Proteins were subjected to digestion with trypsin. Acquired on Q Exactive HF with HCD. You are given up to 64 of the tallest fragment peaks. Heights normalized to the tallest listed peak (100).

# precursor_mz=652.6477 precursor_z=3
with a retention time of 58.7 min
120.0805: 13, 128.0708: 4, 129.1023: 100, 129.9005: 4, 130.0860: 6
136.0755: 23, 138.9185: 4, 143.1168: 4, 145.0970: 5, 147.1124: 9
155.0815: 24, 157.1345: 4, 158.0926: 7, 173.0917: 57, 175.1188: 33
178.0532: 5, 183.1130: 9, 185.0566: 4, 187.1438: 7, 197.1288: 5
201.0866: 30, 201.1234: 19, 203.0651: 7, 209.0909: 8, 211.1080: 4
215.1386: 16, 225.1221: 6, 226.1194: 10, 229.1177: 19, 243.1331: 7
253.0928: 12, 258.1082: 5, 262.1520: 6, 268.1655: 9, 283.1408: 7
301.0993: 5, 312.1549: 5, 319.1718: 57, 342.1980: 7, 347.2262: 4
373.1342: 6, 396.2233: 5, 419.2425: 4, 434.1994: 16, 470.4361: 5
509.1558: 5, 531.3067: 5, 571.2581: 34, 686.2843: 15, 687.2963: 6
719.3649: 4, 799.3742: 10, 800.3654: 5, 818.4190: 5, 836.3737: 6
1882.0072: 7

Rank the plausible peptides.
AEGDKLDLSDLLDHDGSR [0.99]

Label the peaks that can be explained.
[(158.09, "y1-17"), (173.09, "a2"), (175.12, "y1"), (183.11, "int. LS-18"), (185.06, "int. SD-18"), (201.09, "b2"), (201.12, "int. LS"), (203.07, "int. SD"), (209.09, "y4-17(2+)"), (229.12, "int. LD"), (253.09, "int. DH"), (258.11, "b3"), (262.15, "y2"), (319.17, "y3"), (373.13, "b4"), (434.20, "y4"), (571.26, "y5"), (686.28, "y6"), (799.37, "y7")]

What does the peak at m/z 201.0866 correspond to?
The peak at m/z 201.0866 is b2: the first 2 residues (AE), charge 1+.

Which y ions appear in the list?
y1, y2, y3, y4, y5, y6 and y7.

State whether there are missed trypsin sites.
Yes, 1; the enzyme did not cut after K5.